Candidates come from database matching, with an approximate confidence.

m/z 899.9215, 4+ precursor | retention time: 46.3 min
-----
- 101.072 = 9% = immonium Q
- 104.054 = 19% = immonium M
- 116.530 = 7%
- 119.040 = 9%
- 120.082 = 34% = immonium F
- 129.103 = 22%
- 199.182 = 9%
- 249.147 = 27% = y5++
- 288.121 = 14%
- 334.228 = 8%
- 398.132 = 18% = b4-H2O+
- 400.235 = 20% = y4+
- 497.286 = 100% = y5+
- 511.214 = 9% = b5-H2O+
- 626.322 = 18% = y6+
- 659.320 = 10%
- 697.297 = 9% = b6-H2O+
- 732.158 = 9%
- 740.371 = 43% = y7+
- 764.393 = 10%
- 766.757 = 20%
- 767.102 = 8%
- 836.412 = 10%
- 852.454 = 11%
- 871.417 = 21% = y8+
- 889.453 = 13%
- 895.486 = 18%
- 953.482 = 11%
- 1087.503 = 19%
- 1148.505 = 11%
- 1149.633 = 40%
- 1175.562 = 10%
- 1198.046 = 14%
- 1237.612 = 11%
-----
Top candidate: EGNDLWNEMKESGVIDKMSMVFGQMNEPPGAR
P(correct): 0.60
Measured neutral mass: 3595.657 Da

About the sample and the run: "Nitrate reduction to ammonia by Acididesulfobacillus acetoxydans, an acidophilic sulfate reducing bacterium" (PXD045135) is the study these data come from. Sample origin: Acididesulfobacillus acetoxydans. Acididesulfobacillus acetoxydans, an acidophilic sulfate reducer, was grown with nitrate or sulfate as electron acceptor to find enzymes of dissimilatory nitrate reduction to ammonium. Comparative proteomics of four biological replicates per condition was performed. Protease: trypsin. Fragment spectra were generated by HCD and measured on Orbitrap Exploris 480.